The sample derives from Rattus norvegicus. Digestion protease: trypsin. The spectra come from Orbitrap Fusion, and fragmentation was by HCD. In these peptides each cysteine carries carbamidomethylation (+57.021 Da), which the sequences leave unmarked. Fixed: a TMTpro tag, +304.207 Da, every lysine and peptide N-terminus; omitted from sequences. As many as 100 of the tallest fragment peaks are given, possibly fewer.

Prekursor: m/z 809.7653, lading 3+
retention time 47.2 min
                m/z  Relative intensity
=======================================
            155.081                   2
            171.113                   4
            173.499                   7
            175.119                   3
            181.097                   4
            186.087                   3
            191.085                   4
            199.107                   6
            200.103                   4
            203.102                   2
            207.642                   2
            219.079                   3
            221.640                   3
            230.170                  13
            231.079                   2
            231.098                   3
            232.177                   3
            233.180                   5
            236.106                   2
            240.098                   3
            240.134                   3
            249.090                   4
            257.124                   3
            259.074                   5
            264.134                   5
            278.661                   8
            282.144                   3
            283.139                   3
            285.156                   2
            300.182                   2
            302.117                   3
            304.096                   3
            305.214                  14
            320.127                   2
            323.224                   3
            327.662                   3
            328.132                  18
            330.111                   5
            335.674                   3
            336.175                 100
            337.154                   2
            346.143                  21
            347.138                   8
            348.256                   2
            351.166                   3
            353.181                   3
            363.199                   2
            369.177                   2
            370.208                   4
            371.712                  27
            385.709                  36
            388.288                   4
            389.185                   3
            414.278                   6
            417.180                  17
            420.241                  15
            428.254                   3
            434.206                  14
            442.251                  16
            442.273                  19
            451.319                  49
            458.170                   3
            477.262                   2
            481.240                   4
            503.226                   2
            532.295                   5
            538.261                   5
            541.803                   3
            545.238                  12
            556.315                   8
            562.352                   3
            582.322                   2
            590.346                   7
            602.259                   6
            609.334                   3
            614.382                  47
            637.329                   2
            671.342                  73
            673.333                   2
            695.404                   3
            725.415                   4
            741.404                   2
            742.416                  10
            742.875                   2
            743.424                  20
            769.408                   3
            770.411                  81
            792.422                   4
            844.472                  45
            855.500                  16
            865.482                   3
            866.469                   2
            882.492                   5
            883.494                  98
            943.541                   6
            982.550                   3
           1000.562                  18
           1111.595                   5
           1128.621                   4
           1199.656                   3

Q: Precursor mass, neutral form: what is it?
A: Taking the proton mass 1.00728 off the m/z and then multiplying by 3 gives 2426.274 Da.

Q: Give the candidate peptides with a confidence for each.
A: HNDVIPTM(ox)AQGVTEYK
ID confidence: 0.99
Lower-ranked matches: -

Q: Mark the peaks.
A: int PT-28 (171.113); int PT-18 (181.097); int QG (186.087); int M(ox)A-28 (191.085); int PT (199.107); int AQ (200.103); int TE-28 (203.102); int M(ox)A (219.079); b(1)(2+) (221.640); int TM(ox)-18 (231.079); int TE (231.098); int TM(ox) (249.090); int AQG (257.124); b(2)(2+) (278.661); int QGV (285.156); int TM(ox)A-18 (302.117); intact tag (305.214); int TM(ox)A (320.127); b(3)-17(2+) (327.662); int PTM(ox)-18 (328.132); b(3)(2+) (336.175); int PTM(ox) (346.143); int M(ox)AQ (347.138); b(4)(2+) (385.709); a(1) (414.278); int PTM(ox)A (417.180); b(5)(2+) (442.251); b(1) (442.273); y(1) (451.319); b(7)-18(2+) (532.295); int PTM(ox)AQ (545.238); b(2) (556.315); int PTM(ox)AQG (602.259); y(2) (614.382); b(3) (671.342); y(3)-18 (725.415); a(4) (742.416); b(11)(2+) (742.875); y(3) (743.424); b(4) (770.411); y(4) (844.472); a(5) (855.500); b(5)-18 (865.482); b(5)-17 (866.469); b(5) (883.494); y(5) (943.541); y(6)-18 (982.550); y(6) (1000.562); y(7)-17 (1111.595); y(7) (1128.621); y(8) (1199.656)

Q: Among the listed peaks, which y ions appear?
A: y1, y2, y3, y4, y5, y6, y7 and y8.

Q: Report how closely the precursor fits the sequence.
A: The deviation from the calculated m/z of 809.7660 is -0.8 ppm.

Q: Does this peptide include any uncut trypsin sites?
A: No, none.